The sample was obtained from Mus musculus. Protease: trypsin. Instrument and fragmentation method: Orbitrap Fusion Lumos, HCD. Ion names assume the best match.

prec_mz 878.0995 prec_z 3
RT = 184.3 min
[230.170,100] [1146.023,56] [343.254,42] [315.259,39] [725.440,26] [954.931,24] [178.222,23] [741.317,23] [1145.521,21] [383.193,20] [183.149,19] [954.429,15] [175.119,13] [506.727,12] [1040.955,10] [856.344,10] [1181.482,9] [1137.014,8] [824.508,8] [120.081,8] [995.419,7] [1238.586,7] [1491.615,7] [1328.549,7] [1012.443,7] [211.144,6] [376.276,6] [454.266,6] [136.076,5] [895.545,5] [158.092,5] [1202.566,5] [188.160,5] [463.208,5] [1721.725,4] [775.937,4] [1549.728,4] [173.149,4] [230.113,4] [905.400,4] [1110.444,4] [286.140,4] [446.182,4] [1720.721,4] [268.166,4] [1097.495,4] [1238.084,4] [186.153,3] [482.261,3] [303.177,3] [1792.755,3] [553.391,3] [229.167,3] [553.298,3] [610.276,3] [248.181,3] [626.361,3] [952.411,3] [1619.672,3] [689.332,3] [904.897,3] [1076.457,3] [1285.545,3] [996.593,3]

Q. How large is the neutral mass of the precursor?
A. The neutral mass is 2631.277 Da, from (m/z − 1.00728) × 3.

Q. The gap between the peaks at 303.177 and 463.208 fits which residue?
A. Spacing 160.031 -> cysteine (C) with carbamidomethylation, residue mass 160.031.

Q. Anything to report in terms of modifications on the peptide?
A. Yes, the peptide has a TMT 6/10/11-plex tag on the N-terminus and carbamidomethylation on C18.

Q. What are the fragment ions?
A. [(120.081, "imm. F"), (136.076, "imm. Y"), (158.092, "y1-NH3"), (175.119, "y1"), (183.149, "internal-PI-CO"), (211.144, "internal-PI"), (230.113, "internal-TQ"), (230.170, "whole tag"), (268.166, "internal-PIG"), (286.140, "internal-IGD"), (303.177, "y3"), (315.259, "a1"), (343.254, "b1"), (383.193, "internal-PIGD"), (446.182, "y4-NH3"), (463.208, "y4"), (482.261, "internal-PIGDV"), (506.727, "y8++"), (553.298, "internal-PIGDVA"), (553.391, "b3"), (610.276, "y5"), (725.440, "b5"), (741.317, "y6"), (824.508, "b6"), (856.344, "y7"), (895.545, "b7"), (904.897, "y15++"), (905.400, "y15++ iso1"), (954.429, "y16++"), (954.931, "y16++ iso1"), (995.419, "y8-NH3"), (996.593, "b8"), (1012.443, "y8"), (1110.444, "y9-NH3"), (1137.014, "y20-NH3++"), (1145.521, "y20++"), (1146.023, "y20++ iso1"), (1181.482, "y10-NH3"), (1328.549, "y11-NH3"), (1491.615, "y12-NH3"), (1619.672, "y13-NH3"), (1720.721, "y14-NH3"), (1721.725, "y14-NH3 iso1")]

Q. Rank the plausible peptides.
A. (tmt)-LPIGDVATQYFADRDMFC(cam)AGR
Reliability: 0.99
Could also be: none in contention

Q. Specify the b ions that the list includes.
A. b1, b3, b5, b6, b7 and b8.

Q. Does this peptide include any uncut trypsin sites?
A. The missed-cleavage count is 1, with no cut after R14.